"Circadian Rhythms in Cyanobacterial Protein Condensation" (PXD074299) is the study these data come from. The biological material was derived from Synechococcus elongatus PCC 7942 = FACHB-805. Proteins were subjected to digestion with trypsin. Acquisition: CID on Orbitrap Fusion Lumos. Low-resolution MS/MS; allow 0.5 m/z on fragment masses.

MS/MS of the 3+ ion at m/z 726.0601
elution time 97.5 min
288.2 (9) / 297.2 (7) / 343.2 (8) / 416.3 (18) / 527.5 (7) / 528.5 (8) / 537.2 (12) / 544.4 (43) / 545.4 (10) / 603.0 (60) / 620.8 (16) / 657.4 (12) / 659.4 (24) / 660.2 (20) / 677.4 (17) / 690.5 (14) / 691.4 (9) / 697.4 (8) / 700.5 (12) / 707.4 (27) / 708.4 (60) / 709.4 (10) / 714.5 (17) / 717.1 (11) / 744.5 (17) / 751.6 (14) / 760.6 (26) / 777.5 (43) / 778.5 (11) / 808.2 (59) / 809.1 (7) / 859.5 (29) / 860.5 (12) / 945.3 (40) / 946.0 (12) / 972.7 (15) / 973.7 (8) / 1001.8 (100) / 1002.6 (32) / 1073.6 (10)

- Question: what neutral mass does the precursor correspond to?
  In daltons, 2175.158, from (m/z − 1.00728) × 3.

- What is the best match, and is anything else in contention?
  #1 (tmt)-LFEGTPAQMLDSLQQLR [0.99]

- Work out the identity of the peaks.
  m/z 288.2: y_2
m/z 343.2: b_1
m/z 416.3: y_3
m/z 528.5: b_8-H2O++
m/z 537.2: b_8++
m/z 544.4: y_4
m/z 545.4: y_4 M+1
m/z 603.0: b_9++
m/z 657.4: y_5
m/z 659.4: b_10++
m/z 700.5: y_12++
m/z 717.1: b_11++
m/z 744.5: y_6
m/z 760.6: b_12++
m/z 777.5: b_5
m/z 778.5: b_5 M+1
m/z 808.2: b_13-H2O++
m/z 859.5: y_7
m/z 860.5: y_7 M+1
m/z 945.3: b_15++
m/z 972.7: y_8
m/z 973.7: y_8 M+1
m/z 1001.8: b_16++
m/z 1073.6: b_8